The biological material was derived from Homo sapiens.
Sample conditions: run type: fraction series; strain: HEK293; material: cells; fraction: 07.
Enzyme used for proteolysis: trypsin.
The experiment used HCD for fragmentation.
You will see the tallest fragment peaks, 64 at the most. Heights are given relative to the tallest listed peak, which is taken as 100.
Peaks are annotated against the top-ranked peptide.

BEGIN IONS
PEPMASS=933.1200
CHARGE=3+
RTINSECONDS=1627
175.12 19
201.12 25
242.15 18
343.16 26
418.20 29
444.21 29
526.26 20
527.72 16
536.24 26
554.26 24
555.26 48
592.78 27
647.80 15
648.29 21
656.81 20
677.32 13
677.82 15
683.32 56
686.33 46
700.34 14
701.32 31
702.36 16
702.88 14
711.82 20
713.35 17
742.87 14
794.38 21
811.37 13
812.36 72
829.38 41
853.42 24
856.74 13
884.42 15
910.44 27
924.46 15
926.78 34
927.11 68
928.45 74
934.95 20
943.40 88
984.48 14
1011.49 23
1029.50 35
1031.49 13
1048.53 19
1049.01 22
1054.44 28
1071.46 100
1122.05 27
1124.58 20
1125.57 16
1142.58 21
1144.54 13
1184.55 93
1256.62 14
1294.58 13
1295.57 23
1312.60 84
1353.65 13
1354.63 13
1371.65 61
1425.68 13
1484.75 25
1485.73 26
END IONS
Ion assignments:
175.12  y1
418.20  y3
555.26  y4
683.32  y5
812.36  y6
943.40  y7
1071.46  y8
536.24  y8(2+)
1184.55  y9
592.78  y9(2+)
1312.60  y10
656.81  y10(2+)
1425.68  y11
713.35  y11(2+)
884.42  y14(2+)
934.95  y15(2+)
984.48  y16(2+)
1122.05  y18(2+)
856.74  y21(3+)
554.26  b5
701.32  b6
829.38  b7
928.45  b8
1029.50  b9
1142.58  b10
1256.62  b11
1371.65  b12
686.33  b12(2+)
1484.75  b13
742.87  b13(2+)
1054.44  y8-NH3
527.72  y8-NH3(2+)
1295.57  y10-NH3
647.80  y10-H2O(2+)
648.29  y10-NH3(2+)
811.37  b7-H2O
910.44  b8-H2O
1011.49  b9-H2O
1353.65  b12-H2O
1354.63  b12-NH3
677.32  b12-H2O(2+)
677.82  b12-NH3(2+)
201.12  a2
526.26  a5
926.78  parent-H2O(3+)
927.11  parent-NH3(3+)
242.15  internal IQ
343.16  internal LND
444.21  internal TLND
Sequences that fit:
  EVTSHFQVTLNDIQLQMEQHNER via the M+1 peak (prob. 0.90)
Elemental formula: C118H186N36O41S
Calculated mass: 2795.3297 Da
Matched intensity: 86%
From protein: Alpha-taxilin (TXLNA, P40222)
Location: 272-294
Species: Homo sapiens